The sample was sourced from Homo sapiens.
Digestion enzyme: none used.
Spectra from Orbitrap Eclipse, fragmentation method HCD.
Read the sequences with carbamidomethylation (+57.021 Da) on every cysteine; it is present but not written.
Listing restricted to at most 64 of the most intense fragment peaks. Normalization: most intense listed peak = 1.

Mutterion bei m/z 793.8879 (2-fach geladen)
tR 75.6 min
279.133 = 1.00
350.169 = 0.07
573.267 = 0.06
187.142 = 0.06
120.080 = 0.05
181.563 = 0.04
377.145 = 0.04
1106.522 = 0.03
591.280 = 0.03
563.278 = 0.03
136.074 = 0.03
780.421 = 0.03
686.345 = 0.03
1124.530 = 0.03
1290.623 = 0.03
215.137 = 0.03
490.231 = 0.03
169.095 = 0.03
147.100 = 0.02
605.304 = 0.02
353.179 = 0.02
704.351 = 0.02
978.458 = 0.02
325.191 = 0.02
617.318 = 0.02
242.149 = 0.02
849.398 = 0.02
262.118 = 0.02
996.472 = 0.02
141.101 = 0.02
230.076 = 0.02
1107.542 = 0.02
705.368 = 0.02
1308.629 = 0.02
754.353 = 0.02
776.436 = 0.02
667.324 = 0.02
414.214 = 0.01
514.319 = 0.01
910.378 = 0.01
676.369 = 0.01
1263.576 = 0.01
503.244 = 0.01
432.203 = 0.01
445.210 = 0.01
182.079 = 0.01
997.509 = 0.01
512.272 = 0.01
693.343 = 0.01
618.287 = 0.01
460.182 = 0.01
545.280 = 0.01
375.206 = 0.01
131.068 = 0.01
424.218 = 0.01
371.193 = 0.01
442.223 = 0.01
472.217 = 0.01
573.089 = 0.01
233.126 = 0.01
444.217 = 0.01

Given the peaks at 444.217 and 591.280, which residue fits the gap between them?
It works out to 147.063, which fits phenylalanine (F) (residue mass 147.068).

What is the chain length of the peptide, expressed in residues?
15 residues in total.

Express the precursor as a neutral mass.
1585.761 Da, i.e. (m/z − 1.00728) × 2.

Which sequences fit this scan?
TLDGGFIYEAGLAPY
Assignment confidence: 99%
Next best: none in contention

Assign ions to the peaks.
y2 (279.133) | y3 (350.169) | b6-H2O (573.267) | a2 (187.142) | immonium F (120.080) | internal DGGF (377.145) | b11-H2O (1106.522) | b6 (591.280) | a6 (563.278) | immonium Y (136.074) | b7-H2O (686.345) | b11 (1124.530) | b13-H2O (1290.623) | b2 (215.137) | internal AP (169.095) | b7 (704.351) | b9-H2O (978.458) | internal AGL (242.149) | b8-H2O (849.398) | internal GGF (262.118) | b9 (996.472) | internal AP-CO (141.101) | internal DGG (230.076) | b13 (1308.629) | y1 (182.079) | internal FIY (424.218) | internal EAGL (371.193) | b5 (444.217)

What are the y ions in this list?
y1, y2 and y3.

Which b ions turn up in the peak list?
b2, b5, b6, b7, b9, b11 and b13.